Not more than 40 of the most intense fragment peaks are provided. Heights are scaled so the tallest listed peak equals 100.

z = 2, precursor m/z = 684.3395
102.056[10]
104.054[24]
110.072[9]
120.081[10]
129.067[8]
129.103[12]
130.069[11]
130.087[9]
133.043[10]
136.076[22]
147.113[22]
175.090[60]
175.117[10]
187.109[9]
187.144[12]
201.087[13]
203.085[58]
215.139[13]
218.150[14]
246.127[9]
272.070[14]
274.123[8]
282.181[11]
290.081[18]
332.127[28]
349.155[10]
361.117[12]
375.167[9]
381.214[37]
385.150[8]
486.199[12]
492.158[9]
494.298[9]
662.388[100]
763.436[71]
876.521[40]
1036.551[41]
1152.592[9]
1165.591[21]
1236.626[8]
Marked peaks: 147.113 = y1 | 218.150 = y2 | 381.214 = y3 | 494.298 = y4 | 662.388 = y6 | 763.436 = y7 | 876.521 = y8 | 1036.551 = y9 | 1165.591 = y10 | 1236.626 = y11 | 203.085 = b2 | 332.127 = b3 | 492.158 = b4 | 129.103 = y1-H2O | 130.087 = y1-NH3 | 175.090 = a2 | 187.144 = internal-LT-CO | 201.087 = internal-AE | 215.139 = internal-LT | 246.127 = internal-C[Carbamidomethyl]L-CO | 272.070 = internal-EC[Carbamidomethyl]-H2O | 274.123 = internal-C[Carbamidomethyl]L | 282.181 = internal-PAI | 290.081 = internal-EC[Carbamidomethyl] | 361.117 = internal-AEC[Carbamidomethyl] | 102.056 = imm(E) | 104.054 = imm(M) | 133.043 = imm(C(cam)) | 136.076 = imm(Y)
Best match: MAEC[Carbamidomethyl]LTPAIYAK
Probability correct: 99%
Also possible: -
Mods: carbamidomethylation on C4 | Chemical formula: C60H98N14O18S2 | Matched intensity: 87% | Bond coverage: 10 of 11 | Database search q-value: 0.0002 | Organism: Homo sapiens | Cleavage: one end was not made by the enzyme

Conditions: Taxonomy: Homo sapiens. Experimental condition: run type: pooled QC; method: Q Exactive HF-X, label-free data-dependent acquisition, unfractionated. The sample was digested using trypsin. Fragmentation used: HCD.